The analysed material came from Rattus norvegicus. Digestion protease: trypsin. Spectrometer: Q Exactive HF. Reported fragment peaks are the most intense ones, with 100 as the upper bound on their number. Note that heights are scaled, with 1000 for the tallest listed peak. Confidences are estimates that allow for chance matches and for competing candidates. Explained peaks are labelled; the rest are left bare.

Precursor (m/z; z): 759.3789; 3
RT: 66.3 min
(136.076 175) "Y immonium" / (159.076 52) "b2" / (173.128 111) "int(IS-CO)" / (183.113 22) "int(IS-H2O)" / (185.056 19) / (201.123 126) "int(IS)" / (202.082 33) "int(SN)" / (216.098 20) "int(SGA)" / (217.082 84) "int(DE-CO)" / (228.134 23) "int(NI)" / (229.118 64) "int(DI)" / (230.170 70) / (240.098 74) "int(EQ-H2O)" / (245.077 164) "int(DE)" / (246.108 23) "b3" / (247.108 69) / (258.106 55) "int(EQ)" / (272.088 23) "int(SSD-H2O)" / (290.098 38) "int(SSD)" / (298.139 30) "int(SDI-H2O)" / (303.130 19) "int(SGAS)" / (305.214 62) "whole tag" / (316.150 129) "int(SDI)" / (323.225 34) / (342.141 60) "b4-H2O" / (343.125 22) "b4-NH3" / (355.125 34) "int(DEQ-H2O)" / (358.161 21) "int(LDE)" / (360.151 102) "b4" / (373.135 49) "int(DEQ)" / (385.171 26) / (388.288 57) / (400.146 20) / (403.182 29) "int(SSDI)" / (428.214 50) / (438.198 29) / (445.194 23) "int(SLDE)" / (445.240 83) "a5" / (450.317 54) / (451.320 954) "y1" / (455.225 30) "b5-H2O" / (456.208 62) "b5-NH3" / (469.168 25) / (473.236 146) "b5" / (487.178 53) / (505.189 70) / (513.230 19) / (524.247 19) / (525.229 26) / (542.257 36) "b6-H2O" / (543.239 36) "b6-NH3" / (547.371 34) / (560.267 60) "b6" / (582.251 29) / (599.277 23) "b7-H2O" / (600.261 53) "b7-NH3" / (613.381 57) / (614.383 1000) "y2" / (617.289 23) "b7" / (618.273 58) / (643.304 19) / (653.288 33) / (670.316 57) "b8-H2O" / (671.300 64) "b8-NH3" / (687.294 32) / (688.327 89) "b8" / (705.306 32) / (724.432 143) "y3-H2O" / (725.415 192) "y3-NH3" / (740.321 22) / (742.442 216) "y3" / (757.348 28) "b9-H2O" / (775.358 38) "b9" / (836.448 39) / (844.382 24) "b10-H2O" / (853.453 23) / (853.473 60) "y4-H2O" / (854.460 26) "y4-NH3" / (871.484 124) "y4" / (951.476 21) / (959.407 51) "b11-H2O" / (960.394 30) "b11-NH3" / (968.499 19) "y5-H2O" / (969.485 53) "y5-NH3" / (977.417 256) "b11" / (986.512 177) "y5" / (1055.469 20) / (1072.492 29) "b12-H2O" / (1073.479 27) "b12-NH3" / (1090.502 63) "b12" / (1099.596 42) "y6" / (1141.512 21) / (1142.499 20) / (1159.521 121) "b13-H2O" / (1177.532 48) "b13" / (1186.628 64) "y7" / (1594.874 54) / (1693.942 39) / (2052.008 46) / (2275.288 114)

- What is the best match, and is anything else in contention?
  TGSNISGASSDISLDEQYK[+304.2071]
Estimated probability: 99%
Alternatives: n/a

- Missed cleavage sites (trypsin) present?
  It has none.